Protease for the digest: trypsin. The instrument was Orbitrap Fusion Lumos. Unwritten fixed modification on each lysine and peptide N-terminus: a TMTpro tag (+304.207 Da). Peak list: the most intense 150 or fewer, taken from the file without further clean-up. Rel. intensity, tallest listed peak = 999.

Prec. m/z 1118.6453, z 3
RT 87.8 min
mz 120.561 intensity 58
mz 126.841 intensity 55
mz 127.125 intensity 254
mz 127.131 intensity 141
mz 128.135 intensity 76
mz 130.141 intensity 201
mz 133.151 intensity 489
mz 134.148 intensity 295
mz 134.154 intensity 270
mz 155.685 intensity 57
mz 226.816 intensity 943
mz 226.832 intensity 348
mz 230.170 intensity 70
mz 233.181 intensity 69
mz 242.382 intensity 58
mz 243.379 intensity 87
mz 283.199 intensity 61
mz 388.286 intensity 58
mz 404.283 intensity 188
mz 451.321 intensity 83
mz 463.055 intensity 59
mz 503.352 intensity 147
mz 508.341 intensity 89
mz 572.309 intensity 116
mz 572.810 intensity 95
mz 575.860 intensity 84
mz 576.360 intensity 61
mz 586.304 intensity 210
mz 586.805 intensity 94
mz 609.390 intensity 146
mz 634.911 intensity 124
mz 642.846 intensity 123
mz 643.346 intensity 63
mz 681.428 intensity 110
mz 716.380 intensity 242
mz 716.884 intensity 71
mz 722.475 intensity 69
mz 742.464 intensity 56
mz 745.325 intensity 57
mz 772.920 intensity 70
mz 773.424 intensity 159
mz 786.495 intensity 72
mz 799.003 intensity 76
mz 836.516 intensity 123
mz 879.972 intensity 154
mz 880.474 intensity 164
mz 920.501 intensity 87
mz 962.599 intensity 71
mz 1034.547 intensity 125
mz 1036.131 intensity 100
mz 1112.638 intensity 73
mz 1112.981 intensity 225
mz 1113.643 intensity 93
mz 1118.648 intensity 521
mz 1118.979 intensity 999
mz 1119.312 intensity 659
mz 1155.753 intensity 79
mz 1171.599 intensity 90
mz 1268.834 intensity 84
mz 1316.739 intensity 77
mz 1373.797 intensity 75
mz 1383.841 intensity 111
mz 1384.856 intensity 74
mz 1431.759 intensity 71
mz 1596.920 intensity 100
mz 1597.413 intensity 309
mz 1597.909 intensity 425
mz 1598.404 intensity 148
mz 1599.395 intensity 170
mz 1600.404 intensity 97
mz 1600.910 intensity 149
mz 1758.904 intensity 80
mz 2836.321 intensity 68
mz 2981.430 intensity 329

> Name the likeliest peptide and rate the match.
VVSGGTDNHLFLVDLVDKNLTGK (confidence 0.99)

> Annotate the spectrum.
y(1) at 451.32 | y(2) at 508.34 | y(3) at 609.39 | y(4) at 722.48 | y(5) at 836.52 | y(6)(2+) at 634.91 | y(7) at 1383.84 | b(1) at 404.28 | b(2) at 503.35 | b(7) at 920.50 | b(8) at 1034.55 | b(9) at 1171.60 | b(9)(2+) at 586.30 | b(10)(2+) at 642.85 | b(11) at 1431.76 | b(11)(2+) at 716.38 | b(12)(2+) at 772.92 | b(14)(2+) at 879.97 | b(19)(2+) at 1316.74 | parent-H2O(3+) at 1112.64 | parent-NH3(3+) at 1112.98 | parent(3+) at 1118.65 | reporter at 127.13 | reporter at 127.13 | reporter at 128.14 | reporter at 130.14 | reporter at 133.15 | reporter at 134.15 | reporter at 134.15 | b(9)(2+) iso1 at 586.81 | b(10)(2+) iso1 at 643.35 | b(11)(2+) iso1 at 716.88 | b(14)(2+) iso1 at 880.47 | parent(3+) iso1 at 1118.98 | parent(3+) iso2 at 1119.31 | y(7) iso1 at 1384.86